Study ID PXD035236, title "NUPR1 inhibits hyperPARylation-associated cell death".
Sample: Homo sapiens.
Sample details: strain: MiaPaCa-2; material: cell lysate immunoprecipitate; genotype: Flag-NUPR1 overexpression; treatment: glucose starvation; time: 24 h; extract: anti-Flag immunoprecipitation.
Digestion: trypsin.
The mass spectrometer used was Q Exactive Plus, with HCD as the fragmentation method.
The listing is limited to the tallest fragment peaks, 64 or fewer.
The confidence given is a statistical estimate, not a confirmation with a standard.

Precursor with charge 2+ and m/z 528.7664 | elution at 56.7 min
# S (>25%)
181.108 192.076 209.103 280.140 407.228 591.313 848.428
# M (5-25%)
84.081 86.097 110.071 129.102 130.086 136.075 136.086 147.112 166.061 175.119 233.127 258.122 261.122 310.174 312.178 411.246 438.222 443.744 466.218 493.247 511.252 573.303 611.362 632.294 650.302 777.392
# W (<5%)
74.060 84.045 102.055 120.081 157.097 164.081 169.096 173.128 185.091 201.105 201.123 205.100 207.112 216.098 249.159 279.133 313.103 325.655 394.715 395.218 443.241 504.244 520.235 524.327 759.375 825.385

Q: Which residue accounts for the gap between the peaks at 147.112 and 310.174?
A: The interval measures 163.062 and matches tyrosine (Y), residue mass 163.063.

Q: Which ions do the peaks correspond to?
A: {"y1": 147.112, "y2": 310.174, "y3": 407.228, "y5": 591.313, "y6": 777.392, "y7": 848.428, "y8++": 493.247, "b2": 209.103, "b3": 280.140, "b4": 466.218, "b6": 650.302, "b6++": 325.655, "y1-H2O": 129.102, "y1-NH3": 130.086, "y5-H2O": 573.303, "y6-H2O": 759.375, "b6-H2O": 632.294, "a2": 181.108, "a4": 438.222, "PS-CO internal": 157.097, "PS internal": 185.091, "PY-CO internal": 233.127, "AW internal": 258.122, "PY internal": 261.122, "K-NH3 immonium": 84.081, "H immonium": 110.071, "Y immonium": 136.075}

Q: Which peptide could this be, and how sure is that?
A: AHAWPSPYK - very high, 99%

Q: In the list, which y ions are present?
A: y1, y2, y3, y5, y6, y7 and y8.

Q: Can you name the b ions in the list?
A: b2, b3, b4 and b6.